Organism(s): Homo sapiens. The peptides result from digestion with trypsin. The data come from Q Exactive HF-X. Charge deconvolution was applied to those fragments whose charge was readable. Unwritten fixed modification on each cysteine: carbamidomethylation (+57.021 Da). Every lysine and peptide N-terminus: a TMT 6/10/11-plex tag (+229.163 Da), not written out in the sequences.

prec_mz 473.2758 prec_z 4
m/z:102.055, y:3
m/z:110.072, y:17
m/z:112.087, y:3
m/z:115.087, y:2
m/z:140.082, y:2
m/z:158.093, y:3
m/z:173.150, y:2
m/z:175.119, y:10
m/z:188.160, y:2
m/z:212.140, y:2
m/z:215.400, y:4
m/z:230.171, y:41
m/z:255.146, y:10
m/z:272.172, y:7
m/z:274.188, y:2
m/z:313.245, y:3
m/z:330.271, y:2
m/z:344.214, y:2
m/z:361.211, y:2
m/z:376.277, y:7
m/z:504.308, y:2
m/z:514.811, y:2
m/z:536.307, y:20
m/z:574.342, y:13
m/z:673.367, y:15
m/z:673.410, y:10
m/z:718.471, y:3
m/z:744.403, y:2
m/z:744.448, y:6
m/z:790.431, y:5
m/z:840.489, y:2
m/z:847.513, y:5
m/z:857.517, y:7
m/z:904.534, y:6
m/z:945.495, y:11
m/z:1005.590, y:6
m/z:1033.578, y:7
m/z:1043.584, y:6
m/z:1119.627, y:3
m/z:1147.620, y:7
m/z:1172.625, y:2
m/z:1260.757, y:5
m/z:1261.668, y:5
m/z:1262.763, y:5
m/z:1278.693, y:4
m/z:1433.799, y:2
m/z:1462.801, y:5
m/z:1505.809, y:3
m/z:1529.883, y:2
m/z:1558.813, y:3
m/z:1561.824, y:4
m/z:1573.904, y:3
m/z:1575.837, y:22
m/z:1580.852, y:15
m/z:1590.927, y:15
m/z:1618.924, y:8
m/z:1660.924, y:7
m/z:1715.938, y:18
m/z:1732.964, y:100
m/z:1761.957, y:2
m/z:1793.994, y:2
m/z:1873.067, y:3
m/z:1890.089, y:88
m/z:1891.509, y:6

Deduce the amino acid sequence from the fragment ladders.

For precursor m/z 473.2758 and charge 4+: neutral mass 1889.074 Da.

y series read C-terminus first; origin at water plus a proton (19.018):
y1 175.119: +156.101 = R
y2 272.172: +97.053 = P
y 857.517: +585.345 = a gap, not read here
y 1043.584: +186.067 = a gap, perhaps W, or A + D, or E + G
y 1172.625: +129.041 = E
y 1529.883: +357.258 = K(+229.16)
From the last y ion to the intact peptide (MH+): 360.20 = M with the terminal +229.16

b-ion series, N-terminus onward, starting at 1.007 (a proton):
b1 361.211: +360.204 = M with the terminal +229.16
b2 718.471: +357.260 = K(+229.16)
b3 847.513: +129.042 = E
b4 904.534: +57.021 = G
b5 1033.578: +129.044 = E
b6 1147.620: +114.042 = N
b7 1261.668: +114.048 = N
b8 1618.924: +357.256 = K(+229.16)
Mass difference, last b ion to MH+ minus H2O: 253.15 = a gap, perhaps P + R

It matches MKEGENNKPR, which is 1889.076 Da by calculation.

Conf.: 99%
What each peak is: {"102.055": "imm(E)", "112.087": "imm(R-NH3)", "158.093": "y1-NH3", "175.119": "y1", "230.171": "tag ion", "255.146": "y2-NH3", "272.172": "y2", "361.211": "b1", "718.471": "b2", "840.489": "y5-NH3", "847.513": "b3", "857.517": "y5", "904.534": "b4", "1033.578": "b5", "1043.584": "y7", "1119.627": "a6", "1147.620": "b6", "1172.625": "y8", "1261.668": "b7", "1529.883": "y9", "1590.927": "a8", "1618.924": "b8", "1890.089": "precursor"}